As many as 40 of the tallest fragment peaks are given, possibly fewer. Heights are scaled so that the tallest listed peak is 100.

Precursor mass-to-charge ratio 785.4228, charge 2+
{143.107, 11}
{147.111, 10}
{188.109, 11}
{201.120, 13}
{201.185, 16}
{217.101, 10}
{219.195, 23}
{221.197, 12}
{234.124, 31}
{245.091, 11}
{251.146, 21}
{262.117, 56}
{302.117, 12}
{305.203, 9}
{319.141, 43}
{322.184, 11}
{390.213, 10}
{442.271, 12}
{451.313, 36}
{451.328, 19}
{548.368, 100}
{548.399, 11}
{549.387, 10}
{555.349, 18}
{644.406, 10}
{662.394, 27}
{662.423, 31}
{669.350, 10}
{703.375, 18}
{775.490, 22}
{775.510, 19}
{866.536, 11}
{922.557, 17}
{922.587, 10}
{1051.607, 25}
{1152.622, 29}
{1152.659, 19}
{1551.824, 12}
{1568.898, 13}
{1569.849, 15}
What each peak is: 451.31 y1 +K(itraq8); 548.37 y2 +P; 662.42 y3 +N; 775.49 y4 +I; 922.56 y5 +F; 1051.61 y6 +E; 1152.66 y7 +T; 262.12 b2 +NF; 319.14 b3 +G; 245.09 b2-NH3; 302.12 b3-NH3; 234.12 a2; 1569.85 prec; 201.12 int(VT)
Matches:
* NFGVTEFINPK(itraq8) | confident, 99%
Monoisotopic mass: 1568.8505 Da | Precursor mass error: -12.4 ppm | Intensity explained: 54% | Bond coverage: 9 of 10 | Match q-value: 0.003 | Observed mass: 1568.831 Da | Order taken from the database: N1-F2

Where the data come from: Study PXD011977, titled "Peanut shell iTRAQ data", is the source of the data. organism=Arachis hypogaea. Experimental condition: run type: fraction series; material: shell; extract: high-pH reversed-phase peptide fraction; itraq channels: mixed treatment conditions. The proteins had been digested by trypsin. Instrument: TripleTOF 5600.